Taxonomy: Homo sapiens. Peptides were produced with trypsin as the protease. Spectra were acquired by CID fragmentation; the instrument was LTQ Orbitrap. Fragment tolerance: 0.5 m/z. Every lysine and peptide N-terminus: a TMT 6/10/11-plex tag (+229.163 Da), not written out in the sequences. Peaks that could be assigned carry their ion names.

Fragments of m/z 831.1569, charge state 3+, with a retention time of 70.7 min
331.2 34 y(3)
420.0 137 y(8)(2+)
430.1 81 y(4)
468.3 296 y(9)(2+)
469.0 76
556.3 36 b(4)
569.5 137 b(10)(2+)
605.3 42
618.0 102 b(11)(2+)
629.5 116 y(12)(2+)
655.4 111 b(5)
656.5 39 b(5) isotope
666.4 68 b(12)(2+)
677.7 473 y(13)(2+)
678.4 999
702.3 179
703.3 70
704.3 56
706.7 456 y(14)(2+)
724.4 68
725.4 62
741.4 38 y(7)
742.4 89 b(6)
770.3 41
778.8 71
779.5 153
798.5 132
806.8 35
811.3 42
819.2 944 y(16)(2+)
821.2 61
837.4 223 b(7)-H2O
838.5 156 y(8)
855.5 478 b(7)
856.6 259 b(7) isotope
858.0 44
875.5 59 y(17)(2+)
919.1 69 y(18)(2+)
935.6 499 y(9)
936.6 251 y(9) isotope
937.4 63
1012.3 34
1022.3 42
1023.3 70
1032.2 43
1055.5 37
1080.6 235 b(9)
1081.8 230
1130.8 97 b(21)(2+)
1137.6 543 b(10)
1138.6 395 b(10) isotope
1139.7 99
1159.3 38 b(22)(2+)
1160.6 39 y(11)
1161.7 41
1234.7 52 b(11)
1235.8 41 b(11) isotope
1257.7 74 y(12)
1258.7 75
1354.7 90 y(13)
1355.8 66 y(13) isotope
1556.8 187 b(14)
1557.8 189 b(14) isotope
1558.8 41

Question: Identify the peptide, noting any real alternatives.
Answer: VAGVVSLPQGPPPQPPPTIVVGR (confidence 99%)

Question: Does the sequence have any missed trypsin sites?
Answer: There are none.

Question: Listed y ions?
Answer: y3, y4, y7, y8, y9, y11, y12, y13, y14, y16, y17 and y18.

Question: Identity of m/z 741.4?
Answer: m/z 741.4 is labelled y(7), which refers to the last 7 residues (PTIVVGR), charge 1+.